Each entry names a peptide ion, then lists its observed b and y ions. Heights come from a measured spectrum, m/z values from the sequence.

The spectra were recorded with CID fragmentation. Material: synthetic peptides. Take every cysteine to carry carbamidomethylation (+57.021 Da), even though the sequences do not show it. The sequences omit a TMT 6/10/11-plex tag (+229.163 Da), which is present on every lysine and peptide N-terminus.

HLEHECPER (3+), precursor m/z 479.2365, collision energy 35
mass=175.119, height=14 "y1"
mass=240.660, height=8 "b2++"
mass=304.162, height=2 "y2"
mass=305.182, height=10 "b3++"
mass=367.229, height=27 "b1"
mass=373.711, height=72 "b4++"
mass=401.214, height=90 "y3"
mass=414.177, height=49 "y6++"
mass=438.232, height=57 "b5++"
mass=518.248, height=100 "b6++"
mass=535.240, height=5 "y8++"
mass=561.245, height=54 "y4"
mass=566.774, height=2 "b7++"
mass=609.356, height=62 "b3"
mass=631.295, height=30 "b8++"
mass=690.288, height=39 "y5"
mass=746.415, height=8 "b4"
mass=827.346, height=12 "y6"
mass=875.457, height=3 "b5"
mass=956.389, height=1 "y7"
mass=1035.488, height=1 "b6"

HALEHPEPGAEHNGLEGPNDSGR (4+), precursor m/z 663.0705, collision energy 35
mass=319.172, height=19 "y3"
mass=323.151, height=2 "y6++"
mass=340.700, height=2 "b4++"
mass=351.662, height=2 "y7++"
mass=367.229, height=3 "b1"
mass=409.230, height=44 "b5++"
mass=416.183, height=2 "y8++"
mass=434.199, height=3 "y4"
mass=438.266, height=6 "b2"
mass=457.756, height=4 "b6++"
mass=472.725, height=1 "y9++"
mass=484.887, height=1 "y14+++"
mass=512.258, height=36 "b12+++"
mass=522.277, height=35 "b7++"
mass=536.245, height=5 "y16+++"
mass=548.242, height=2 "y5"
mass=550.273, height=52 "b13+++"
mass=551.350, height=13 "b3"
mass=558.257, height=4 "y11++"
mass=569.280, height=100 "b14+++"
mass=570.804, height=2 "b8++"
mass=599.314, height=6 "b9++"
mass=606.974, height=60 "b15+++"
mass=611.610, height=12 "y18+++"
mass=626.787, height=14 "y12++"
mass=634.833, height=12 "b10++"
mass=645.295, height=39 "y6"
mass=649.989, height=77 "b16+++"
mass=680.393, height=32 "b4"
mass=699.354, height=45 "b11++"
mass=700.311, height=7 "y20+++"
mass=701.347, height=2 "b18+++"
mass=702.317, height=68 "y7"
mass=738.005, height=1 "y21+++"
mass=739.361, height=2 "b19+++"
mass=755.337, height=3 "y15++"
mass=761.684, height=1 "y22+++"
mass=767.884, height=24 "b12++"
mass=777.703, height=24 "b20+++"
mass=803.864, height=76 "y16++"
mass=806.714, height=2 "b21+++"
mass=817.452, height=43 "b5"
mass=824.905, height=3 "b13++"
mass=825.721, height=4 "b22+++"
mass=831.359, height=53 "y8"
mass=853.416, height=2 "b14++"
mass=909.958, height=3 "b15++"
mass=916.912, height=35 "y18++"
mass=944.443, height=9 "y9"
mass=974.479, height=4 "b16++"
mass=985.441, height=1 "y19++"
mass=1001.465, height=18 "y10"
mass=1002.990, height=11 "b17++"
mass=1043.547, height=6 "b7"
mass=1115.508, height=9 "y11"
mass=1252.567, height=1 "y12"

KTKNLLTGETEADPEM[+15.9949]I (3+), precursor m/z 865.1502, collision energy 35
mass=279.137, height=1 "y2"
mass=505.233, height=10 "y4"
mass=620.260, height=2 "y5"
mass=691.297, height=2 "y6"
mass=693.476, height=3 "b6++"
mass=744.000, height=3 "b7++"
mass=772.511, height=18 "b8++"
mass=820.339, height=1 "y7"
mass=837.032, height=6 "b9++"
mass=887.556, height=2 "b10++"
mass=952.077, height=9 "b11++"
mass=953.487, height=3 "y15++"
mass=987.596, height=15 "b12++"
mass=1045.734, height=100 "b3"
mass=1093.635, height=1 "b14++"
mass=1158.157, height=14 "b15++"
mass=1231.674, height=1 "b16++"

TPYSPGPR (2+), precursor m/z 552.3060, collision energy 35
mass=175.119, height=4 "y1"
mass=272.172, height=1 "y2"
mass=331.218, height=36 "b1"
mass=387.201, height=1 "y7++"
mass=426.246, height=10 "y4"
mass=513.278, height=8 "y5"
mass=591.334, height=8 "b3"
mass=676.341, height=3 "y6"
mass=678.366, height=37 "b4"
mass=773.394, height=100 "y7"
mass=775.419, height=2 "b5"
mass=832.440, height=12 "b6"
mass=929.493, height=3 "b7"

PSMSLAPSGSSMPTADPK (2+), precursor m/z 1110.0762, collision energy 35
mass=376.276, height=5 "y1"
mass=414.255, height=2 "b2"
mass=473.328, height=100 "y2"
mass=545.295, height=4 "b3"
mass=588.355, height=2 "y3"
mass=632.328, height=11 "b4"
mass=659.393, height=1 "y4"
mass=745.412, height=18 "b5"
mass=816.449, height=38 "b6"
mass=857.493, height=10 "y6"
mass=913.501, height=1 "b7"
mass=988.534, height=2 "y7"
mass=1000.534, height=3 "b8"
mass=1057.555, height=3 "b9"
mass=1075.566, height=2 "y8"
mass=1144.587, height=3 "b10"
mass=1219.619, height=1 "y10"
mass=1231.619, height=4 "b11"
mass=1362.660, height=12 "b12"
mass=1403.704, height=16 "y12"
mass=1474.741, height=4 "y13"
mass=1560.760, height=1 "b14"
mass=1631.797, height=2 "b15"
mass=1674.857, height=1 "y15"
mass=1746.824, height=48 "b16"

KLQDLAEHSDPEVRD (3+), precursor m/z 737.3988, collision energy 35
mass=389.214, height=10 "y3"
mass=414.789, height=1 "b3++"
mass=472.302, height=11 "b4++"
mass=477.717, height=1 "y8++"
mass=528.845, height=2 "b5++"
mass=564.363, height=4 "b6++"
mass=587.428, height=2 "b1"
mass=615.310, height=49 "y5"
mass=628.884, height=8 "b7++"
mass=634.299, height=2 "y11++"
mass=697.414, height=8 "b8++"
mass=740.930, height=1 "b9++"
mass=798.443, height=100 "b10++"
mass=817.369, height=3 "y7"
mass=911.491, height=12 "b12++"
mass=943.598, height=6 "b4"
mass=954.428, height=3 "y8"
mass=961.025, height=1 "b13++"
mass=1056.682, height=1 "b5"
mass=1083.470, height=1 "y9"
mass=1127.719, height=2 "b6"
mass=1256.761, height=3 "b7"
mass=1267.591, height=2 "y11"

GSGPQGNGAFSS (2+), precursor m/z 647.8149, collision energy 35
mass=193.082, height=6 "y2"
mass=287.192, height=2 "b1"
mass=340.150, height=23 "y3"
mass=374.224, height=6 "b2"
mass=411.187, height=2 "y4"
mass=431.245, height=8 "b3"
mass=468.209, height=11 "y5"
mass=528.298, height=4 "b4"
mass=582.252, height=6 "y6"
mass=656.357, height=47 "b5"
mass=713.378, height=11 "b6"
mass=827.421, height=34 "b7"
mass=864.385, height=4 "y9"
mass=884.442, height=11 "b8"
mass=921.406, height=4 "y10"
mass=955.479, height=100 "b9"
mass=1102.548, height=36 "b10"

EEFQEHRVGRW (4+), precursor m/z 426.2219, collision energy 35
mass=205.097, height=9 "y1"
mass=259.148, height=1 "y4++"
mass=270.821, height=16 "y6+++"
mass=313.835, height=2 "y7+++"
mass=337.198, height=7 "y5++"
mass=356.521, height=3 "y8+++"
mass=359.213, height=14 "b1"
mass=361.198, height=2 "y2"
mass=395.867, height=8 "b7+++"
mass=405.728, height=100 "y6++"
mass=447.896, height=1 "b9+++"
mass=470.249, height=88 "y7++"
mass=488.255, height=63 "b2"
mass=499.930, height=11 "b10+++"
mass=515.246, height=9 "b6++"
mass=517.288, height=9 "y4"
mass=534.278, height=48 "y8++"
mass=593.296, height=1 "b7++"
mass=607.812, height=7 "y9++"
mass=635.324, height=16 "b3"
mass=763.382, height=3 "b4"
mass=892.425, height=2 "b5"

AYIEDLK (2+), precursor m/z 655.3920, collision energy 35
mass=301.207, height=13 "b1"
mass=376.276, height=11 "y1"
mass=464.271, height=17 "b2"
mass=489.360, height=100 "y2"
mass=577.355, height=16 "b3"
mass=604.387, height=15 "y3"
mass=706.397, height=13 "b4"
mass=733.429, height=15 "y4"
mass=821.424, height=86 "b5"
mass=846.513, height=13 "y5"
mass=934.508, height=7 "b6"
mass=1009.577, height=18 "y6"

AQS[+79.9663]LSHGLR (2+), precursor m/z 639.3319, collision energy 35
mass=285.161, height=1 "y5++"
mass=288.203, height=7 "y2"
mass=301.207, height=25 "b1"
mass=345.224, height=27 "y3"
mass=425.203, height=1 "y7++"
mass=429.266, height=29 "b2"
mass=467.223, height=5 "b6++"
mass=482.283, height=59 "y4"
mass=489.232, height=16 "y8++"
mass=495.734, height=5 "b7++"
mass=552.276, height=12 "b8++"
mass=569.315, height=100 "y5"
mass=596.264, height=20 "b3"
mass=682.399, height=100 "y6"
mass=709.348, height=6 "b4"
mass=796.380, height=11 "b5"
mass=849.398, height=11 "y7"
mass=933.439, height=22 "b6"
mass=977.456, height=4 "y8"
mass=990.461, height=5 "b7"
mass=1103.545, height=26 "b8"

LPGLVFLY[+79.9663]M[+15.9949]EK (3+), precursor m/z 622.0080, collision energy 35
mass=326.681, height=6 "y3++"
mass=343.254, height=5 "b1"
mass=376.276, height=48 "y1"
mass=440.307, height=1 "b2"
mass=448.195, height=15 "y4++"
mass=497.328, height=2 "b3"
mass=504.737, height=69 "y5++"
mass=505.318, height=62 "y2"
mass=578.272, height=90 "y6++"
mass=610.413, height=14 "b4"
mass=652.354, height=24 "y3"
mass=684.348, height=1 "y8++"
mass=709.481, height=100 "b5"
mass=712.859, height=2 "y9++"
mass=761.385, height=3 "y10++"
mass=856.549, height=54 "b6"
mass=895.383, height=39 "y4"
mass=969.633, height=22 "b7"
mass=1008.467, height=7 "y5"
mass=1155.536, height=2 "y6"
mass=1212.663, height=5 "b8"